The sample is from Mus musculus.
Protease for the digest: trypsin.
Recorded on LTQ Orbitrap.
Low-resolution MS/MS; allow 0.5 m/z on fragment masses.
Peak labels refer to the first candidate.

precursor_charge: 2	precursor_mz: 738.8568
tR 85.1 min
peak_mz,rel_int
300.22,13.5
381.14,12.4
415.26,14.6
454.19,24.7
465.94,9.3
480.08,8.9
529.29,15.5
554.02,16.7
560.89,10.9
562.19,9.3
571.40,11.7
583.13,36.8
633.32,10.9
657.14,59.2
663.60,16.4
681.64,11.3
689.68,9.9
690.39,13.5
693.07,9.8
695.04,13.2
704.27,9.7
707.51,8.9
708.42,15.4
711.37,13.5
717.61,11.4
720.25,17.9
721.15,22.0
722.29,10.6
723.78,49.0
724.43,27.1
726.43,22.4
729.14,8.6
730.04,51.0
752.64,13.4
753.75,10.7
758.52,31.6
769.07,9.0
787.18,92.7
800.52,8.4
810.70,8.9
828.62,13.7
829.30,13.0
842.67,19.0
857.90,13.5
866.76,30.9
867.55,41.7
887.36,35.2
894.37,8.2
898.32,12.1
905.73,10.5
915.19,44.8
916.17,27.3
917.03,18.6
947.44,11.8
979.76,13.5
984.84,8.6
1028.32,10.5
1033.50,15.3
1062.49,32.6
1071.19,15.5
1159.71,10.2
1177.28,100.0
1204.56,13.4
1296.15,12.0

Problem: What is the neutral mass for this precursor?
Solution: 1475.699 Da = 2 × (m/z − 1.00728).

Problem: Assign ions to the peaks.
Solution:
300.22: b2
415.26: b3
454.19: y3
562.19: b4
583.13: y4
729.14: b6-H2O
787.18: y6
894.37: b7
915.19: y7
916.17: y7 13C
1062.49: y8
1177.28: y9

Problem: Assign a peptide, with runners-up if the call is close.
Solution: LWDFQGFEC(+57.02)IR(+6.02)
P(correct): 99%

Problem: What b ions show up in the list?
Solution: b2, b3, b4 and b7.

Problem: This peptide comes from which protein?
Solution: Platelet-activating factor acetylhydrolase IB subunit beta (Pafah1b1, P63005), residues 176 to 186.